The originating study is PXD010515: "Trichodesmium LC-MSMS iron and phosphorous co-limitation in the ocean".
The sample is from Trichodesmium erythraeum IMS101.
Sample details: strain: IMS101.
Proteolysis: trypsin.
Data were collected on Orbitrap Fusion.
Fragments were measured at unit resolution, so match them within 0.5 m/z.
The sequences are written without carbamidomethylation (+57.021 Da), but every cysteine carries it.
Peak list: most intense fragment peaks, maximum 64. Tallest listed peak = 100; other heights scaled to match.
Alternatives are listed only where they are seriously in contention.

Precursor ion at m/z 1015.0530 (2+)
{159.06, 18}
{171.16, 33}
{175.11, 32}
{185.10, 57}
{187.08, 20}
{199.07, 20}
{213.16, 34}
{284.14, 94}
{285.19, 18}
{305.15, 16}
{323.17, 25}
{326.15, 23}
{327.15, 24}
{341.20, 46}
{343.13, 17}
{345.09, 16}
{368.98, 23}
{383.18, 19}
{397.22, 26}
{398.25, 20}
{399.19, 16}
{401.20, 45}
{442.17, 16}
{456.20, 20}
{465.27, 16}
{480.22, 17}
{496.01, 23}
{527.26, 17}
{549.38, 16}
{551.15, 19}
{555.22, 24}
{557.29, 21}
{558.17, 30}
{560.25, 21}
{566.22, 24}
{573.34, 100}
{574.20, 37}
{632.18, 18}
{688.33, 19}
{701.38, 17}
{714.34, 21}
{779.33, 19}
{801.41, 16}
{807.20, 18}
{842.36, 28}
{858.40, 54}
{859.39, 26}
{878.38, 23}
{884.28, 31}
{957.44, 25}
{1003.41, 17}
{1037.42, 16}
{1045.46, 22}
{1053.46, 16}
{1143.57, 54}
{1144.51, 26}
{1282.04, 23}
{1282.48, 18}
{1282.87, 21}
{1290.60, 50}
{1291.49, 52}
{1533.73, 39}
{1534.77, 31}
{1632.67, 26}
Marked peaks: 573.34 y5, 284.14 b3, 185.10 b2, 1143.57 y11, 858.40 y8, 1290.60 y12, 401.20 y3, 1533.73 y14, 574.20 y5 iso1, 175.11 y1, 1534.77 y14 iso1, 397.22 b4, 859.39 y8 iso1, 1632.67 y15, 1144.51 y11 iso1, 957.44 y9, 555.22 y5-18, 688.33 y6, 383.18 y3-18, 801.41 y7
Assignment: IAVLVNEFGEVGIDGDLLR (confident)
PTMs: none
Elemental formula: C91H149N23O29
Mass error: +1.1 ppm
Cleavages seen: 13 of 18
Protein's organism: Trichodesmium erythraeum
Measured neutral mass: 2028.091 Da
Order not fixed by the main ion series: I1-A2, N6-E7, G9-E10, G15-D16